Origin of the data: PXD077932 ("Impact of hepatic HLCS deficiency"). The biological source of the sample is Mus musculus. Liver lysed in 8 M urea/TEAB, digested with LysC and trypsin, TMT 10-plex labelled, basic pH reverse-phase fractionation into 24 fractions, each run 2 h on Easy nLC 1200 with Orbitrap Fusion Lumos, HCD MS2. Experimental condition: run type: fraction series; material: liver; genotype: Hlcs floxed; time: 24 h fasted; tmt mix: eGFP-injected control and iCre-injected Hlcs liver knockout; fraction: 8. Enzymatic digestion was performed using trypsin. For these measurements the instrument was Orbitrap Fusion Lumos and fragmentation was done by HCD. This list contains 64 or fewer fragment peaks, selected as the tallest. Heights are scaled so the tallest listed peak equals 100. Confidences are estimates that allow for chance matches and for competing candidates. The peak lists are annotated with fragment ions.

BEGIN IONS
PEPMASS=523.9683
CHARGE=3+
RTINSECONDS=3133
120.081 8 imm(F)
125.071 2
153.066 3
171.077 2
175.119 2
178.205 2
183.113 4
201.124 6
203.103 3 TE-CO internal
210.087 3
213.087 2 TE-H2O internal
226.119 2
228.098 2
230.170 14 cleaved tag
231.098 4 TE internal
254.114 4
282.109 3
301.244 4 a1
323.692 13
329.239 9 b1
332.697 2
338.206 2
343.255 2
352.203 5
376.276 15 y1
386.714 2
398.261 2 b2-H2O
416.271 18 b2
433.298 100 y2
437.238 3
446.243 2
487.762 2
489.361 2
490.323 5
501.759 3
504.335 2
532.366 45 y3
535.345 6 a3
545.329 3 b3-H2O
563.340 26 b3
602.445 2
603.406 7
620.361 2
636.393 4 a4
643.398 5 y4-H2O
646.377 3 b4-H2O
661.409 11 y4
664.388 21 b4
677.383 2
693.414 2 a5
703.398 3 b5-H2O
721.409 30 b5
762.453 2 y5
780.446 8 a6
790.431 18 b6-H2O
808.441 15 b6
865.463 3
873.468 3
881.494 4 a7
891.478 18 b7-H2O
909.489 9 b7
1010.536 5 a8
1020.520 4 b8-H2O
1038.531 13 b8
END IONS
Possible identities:
* (+229.16)-VSFTGSTEVGK(+229.16)	secure
Elemental formula: C64[13C]8H118N14[15N]2O22
Calculated mass: 1568.8816 Da
Error: +1.0 ppm
Explained intensity: 81%
Bond coverage: 10 of 10
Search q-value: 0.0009
From protein: Aldehyde dehydrogenase, cytosolic 1 (Aldh1a7, O35945)
Protein's organism: Mus musculus
Measured neutral mass: 1568.883 Da
Order not shown by the fragments: none